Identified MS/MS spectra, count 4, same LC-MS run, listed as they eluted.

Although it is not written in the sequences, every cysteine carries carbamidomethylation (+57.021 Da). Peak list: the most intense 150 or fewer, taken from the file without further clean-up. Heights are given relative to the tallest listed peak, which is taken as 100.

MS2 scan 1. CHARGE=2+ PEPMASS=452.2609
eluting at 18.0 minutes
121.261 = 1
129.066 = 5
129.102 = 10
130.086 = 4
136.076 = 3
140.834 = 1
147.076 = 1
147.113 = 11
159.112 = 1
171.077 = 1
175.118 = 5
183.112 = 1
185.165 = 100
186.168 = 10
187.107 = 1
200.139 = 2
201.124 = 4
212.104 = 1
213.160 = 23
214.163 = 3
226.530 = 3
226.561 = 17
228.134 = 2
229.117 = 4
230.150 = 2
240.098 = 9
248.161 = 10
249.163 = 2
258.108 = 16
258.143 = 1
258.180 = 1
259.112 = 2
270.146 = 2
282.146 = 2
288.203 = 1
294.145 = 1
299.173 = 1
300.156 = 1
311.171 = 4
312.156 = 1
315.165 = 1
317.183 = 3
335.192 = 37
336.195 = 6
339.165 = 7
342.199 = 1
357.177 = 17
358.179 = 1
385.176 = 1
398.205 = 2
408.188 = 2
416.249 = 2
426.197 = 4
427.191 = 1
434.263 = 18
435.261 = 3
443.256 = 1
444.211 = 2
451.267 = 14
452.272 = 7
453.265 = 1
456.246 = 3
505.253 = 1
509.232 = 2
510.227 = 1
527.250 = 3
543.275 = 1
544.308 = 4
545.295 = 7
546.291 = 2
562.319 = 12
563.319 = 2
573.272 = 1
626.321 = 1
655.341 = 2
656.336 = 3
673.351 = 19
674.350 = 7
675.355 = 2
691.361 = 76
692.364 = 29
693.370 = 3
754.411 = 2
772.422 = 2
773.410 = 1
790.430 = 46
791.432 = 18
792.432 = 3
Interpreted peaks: 147.113 is y1, 248.161 is y2, 335.192 is y3, 434.263 is y4, 562.319 is y5, 691.361 is y6, 790.430 is y7, 213.160 is b2, 342.199 is b3, 129.102 is y1-H2O, 130.086 is y1-NH3, 230.150 is y2-H2O, 317.183 is y3-H2O, 416.249 is y4-H2O, 544.308 is y5-H2O, 545.295 is y5-NH3, 673.351 is y6-H2O, 772.422 is y7-H2O, 773.410 is y7-NH3, 185.165 is a2, 443.256 is prec-H2O++, 159.112 is int. VS-CO, 187.107 is int. VS, 200.139 is int. QV-CO, 201.124 is int. VE-CO, 228.134 is int. QV, 229.117 is int. VE, 240.098 is int. EQ-H2O, 258.108 is int. EQ, 315.165 is int. QVS, 339.165 is int. VEQ-H2O, 357.177 is int. VEQ, 444.211 is int. EQVS, 456.246 is int. VEQV, 186.168 is a2 13C, 214.163 is b2 13C, 249.163 is y2 13C, 259.112 is int. EQ 13C, 336.195 is y3 13C, 358.179 is int. VEQ 13C, 563.319 is y5 13C, 674.350 is y6-H2O 13C, 675.355 is y6-H2O 13C2, 692.364 is y6 13C, 693.370 is y6 13C2, 791.432 is y7 13C, 792.432 is y7 13C2
Peptide call: IVEQVSTK - 0.99
Monoisotopic mass: 902.5073 Da; Mass error: -0.1 ppm; Share of listed intensity explained: 83%

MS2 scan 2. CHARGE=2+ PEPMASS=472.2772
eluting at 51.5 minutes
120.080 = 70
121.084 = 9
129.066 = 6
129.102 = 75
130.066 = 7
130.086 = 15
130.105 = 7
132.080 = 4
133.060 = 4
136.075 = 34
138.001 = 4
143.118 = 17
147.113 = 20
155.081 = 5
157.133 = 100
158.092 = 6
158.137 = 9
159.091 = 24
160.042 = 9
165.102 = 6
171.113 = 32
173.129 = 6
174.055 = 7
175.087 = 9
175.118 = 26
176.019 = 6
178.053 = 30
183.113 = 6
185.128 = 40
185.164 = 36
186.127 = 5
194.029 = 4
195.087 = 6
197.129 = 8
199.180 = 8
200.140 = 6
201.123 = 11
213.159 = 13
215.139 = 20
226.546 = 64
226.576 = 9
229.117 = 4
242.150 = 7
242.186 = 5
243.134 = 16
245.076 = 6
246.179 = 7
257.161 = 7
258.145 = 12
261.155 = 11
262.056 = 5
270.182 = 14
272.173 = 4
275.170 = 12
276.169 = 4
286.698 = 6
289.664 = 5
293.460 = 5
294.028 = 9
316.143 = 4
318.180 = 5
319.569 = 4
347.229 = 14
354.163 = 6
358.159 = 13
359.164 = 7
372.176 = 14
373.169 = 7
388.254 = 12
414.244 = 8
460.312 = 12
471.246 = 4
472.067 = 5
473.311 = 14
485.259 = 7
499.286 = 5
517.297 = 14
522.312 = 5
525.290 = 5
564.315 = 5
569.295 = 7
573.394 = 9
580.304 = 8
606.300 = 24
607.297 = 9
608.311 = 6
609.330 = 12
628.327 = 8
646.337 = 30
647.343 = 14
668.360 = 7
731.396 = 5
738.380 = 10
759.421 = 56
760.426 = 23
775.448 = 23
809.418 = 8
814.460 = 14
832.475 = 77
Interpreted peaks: 147.113 is y1, 275.170 is y2, 388.254 is y3, 517.297 is y4, 646.337 is y5, 759.421 is y6, 185.128 is b2, 129.102 is y1-H2O, 130.086 is y1-NH3, 257.161 is y2-H2O, 258.145 is y2-NH3, 499.286 is y4-H2O, 628.327 is y5-H2O, 157.133 is a2, 354.163 is int. LEE-H2O, 372.176 is int. LEE, 485.259 is int. LLEE, 130.105 is y1-H2O 13C, 158.137 is a2 13C, 647.343 is y5 13C, 760.426 is y6 13C
Peptide call: ALLEELQK - 0.99
Monoisotopic mass: 942.5386 Da; Mass error: +1.3 ppm; Share of listed intensity explained: 34%

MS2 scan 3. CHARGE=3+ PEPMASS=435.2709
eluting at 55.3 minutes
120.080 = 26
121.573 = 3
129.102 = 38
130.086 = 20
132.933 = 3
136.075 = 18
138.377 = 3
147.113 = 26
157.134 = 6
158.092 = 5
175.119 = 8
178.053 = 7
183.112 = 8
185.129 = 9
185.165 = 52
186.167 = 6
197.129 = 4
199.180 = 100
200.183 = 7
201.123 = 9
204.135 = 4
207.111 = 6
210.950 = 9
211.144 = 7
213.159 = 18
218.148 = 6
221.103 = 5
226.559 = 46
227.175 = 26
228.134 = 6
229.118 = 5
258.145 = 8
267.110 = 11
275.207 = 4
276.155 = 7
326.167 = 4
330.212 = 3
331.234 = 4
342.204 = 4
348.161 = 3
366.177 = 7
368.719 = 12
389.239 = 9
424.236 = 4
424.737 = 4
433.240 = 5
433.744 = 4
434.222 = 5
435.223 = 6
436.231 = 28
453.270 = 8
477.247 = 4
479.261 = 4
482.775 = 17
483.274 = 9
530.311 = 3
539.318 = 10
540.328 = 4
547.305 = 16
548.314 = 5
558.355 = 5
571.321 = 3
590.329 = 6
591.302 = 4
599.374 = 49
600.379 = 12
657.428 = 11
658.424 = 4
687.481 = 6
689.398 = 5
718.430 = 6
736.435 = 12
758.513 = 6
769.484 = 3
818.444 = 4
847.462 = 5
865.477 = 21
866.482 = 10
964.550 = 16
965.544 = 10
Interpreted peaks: 147.113 is y1, 276.155 is y2, 389.239 is y3, 599.374 is y5, 736.435 is y6, 368.719 is y6++, 865.477 is y7, 433.240 is y7++, 964.550 is y8, 482.775 is y8++, 539.318 is y9++, 227.175 is b2, 129.102 is y1-H2O, 130.086 is y1-NH3, 258.145 is y2-H2O, 718.430 is y6-H2O, 847.462 is y7-H2O, 424.236 is y7-H2O++, 530.311 is y9-H2O++, 199.180 is a2, 185.165 is int. IV-CO, 201.123 is int. VE-CO, 211.144 is int. PL, 213.159 is int. IV, 229.118 is int. VE, 267.110 is int. EH, 342.204 is int. IVE, 366.177 is int. VEH, 453.270 is int. PLLE, 477.247 is int. EHPL, 479.261 is int. IVEH, 186.167 is int. IV-CO 13C, 200.183 is a2 13C, 424.737 is y7-H2O++ 13C, 433.744 is y7++ 13C, 483.274 is y8++ 13C, 600.379 is y5 13C, 866.482 is y7 13C
Peptide call: IIIVEHPLLEK - 0.99
Monoisotopic mass: 1302.7911 Da; Mass error: -0.2 ppm; Share of listed intensity explained: 64%

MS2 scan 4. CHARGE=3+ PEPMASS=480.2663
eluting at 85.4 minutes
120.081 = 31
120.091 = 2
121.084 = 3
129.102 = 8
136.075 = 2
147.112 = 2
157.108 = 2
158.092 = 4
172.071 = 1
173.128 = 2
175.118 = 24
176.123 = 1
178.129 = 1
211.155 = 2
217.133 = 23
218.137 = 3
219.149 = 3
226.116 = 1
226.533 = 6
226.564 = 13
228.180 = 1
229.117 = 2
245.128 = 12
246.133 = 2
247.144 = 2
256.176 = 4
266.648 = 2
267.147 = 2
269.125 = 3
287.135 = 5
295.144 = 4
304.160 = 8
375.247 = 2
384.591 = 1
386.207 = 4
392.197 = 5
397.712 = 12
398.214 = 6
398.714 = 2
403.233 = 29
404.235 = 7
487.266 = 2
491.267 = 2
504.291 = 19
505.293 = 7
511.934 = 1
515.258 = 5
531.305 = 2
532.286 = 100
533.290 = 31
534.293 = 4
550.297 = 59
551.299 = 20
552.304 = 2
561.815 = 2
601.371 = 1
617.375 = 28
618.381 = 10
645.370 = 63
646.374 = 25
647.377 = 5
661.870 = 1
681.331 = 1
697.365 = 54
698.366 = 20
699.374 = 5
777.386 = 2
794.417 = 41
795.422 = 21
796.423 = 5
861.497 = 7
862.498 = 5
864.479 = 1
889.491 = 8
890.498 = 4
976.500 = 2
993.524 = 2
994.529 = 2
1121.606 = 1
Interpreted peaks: 175.118 is y1, 304.160 is y2, 403.233 is y3, 550.297 is y4, 697.365 is y5, 794.417 is y6, 397.712 is y6++, 256.176 is b2, 532.286 is b4, 266.648 is b4++, 645.370 is b5, 889.491 is b7, 157.108 is y1-H2O, 158.092 is y1-NH3, 287.135 is y2-NH3, 386.207 is y3-NH3, 777.386 is y6-NH3, 120.081 is b2-NH3++, 515.258 is b4-NH3, 228.180 is a2, 375.247 is a3, 504.291 is a4, 617.375 is a5, 861.497 is a7, 217.133 is int. PF-CO, 219.149 is int. VF-CO, 229.117 is int. VE, 245.128 is int. PF, 247.144 is int. VF, 267.147 is int. FF-CO, 295.144 is int. FF, 392.197 is int. PFF, 491.267 is int. PFFV, 176.123 is y1 13C, 218.137 is int. PF-CO 13C, 246.133 is int. PF 13C, 398.214 is y6++ 13C, 398.714 is y6++ 13C2, 404.235 is y3 13C, 505.293 is a4 13C, 533.290 is b4 13C, 534.293 is b4 13C2, 551.299 is y4 13C, 552.304 is y4 13C2, 618.381 is a5 13C, 646.374 is b5 13C, 647.377 is b5 13C2, 698.366 is y5 13C, 699.374 is y5 13C2, 795.422 is y6 13C, 796.423 is y6 13C2, 862.498 is a7 13C, 890.498 is b7 13C
Peptide call: RVFELPFFVER - 0.99
Monoisotopic mass: 1437.7769 Da; Mass error: +0.1 ppm; Share of listed intensity explained: 92%

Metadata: The specimen is from Fervidobacterium pennivorans DSM 9078. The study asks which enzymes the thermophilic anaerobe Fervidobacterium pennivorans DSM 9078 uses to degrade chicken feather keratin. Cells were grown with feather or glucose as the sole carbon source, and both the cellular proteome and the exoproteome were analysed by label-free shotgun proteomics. Conditions of this sample: strain: DSM 9078; genome: CP003260. Protease for the digest: trypsin. Instrument of acquisition: Orbitrap Exploris 480.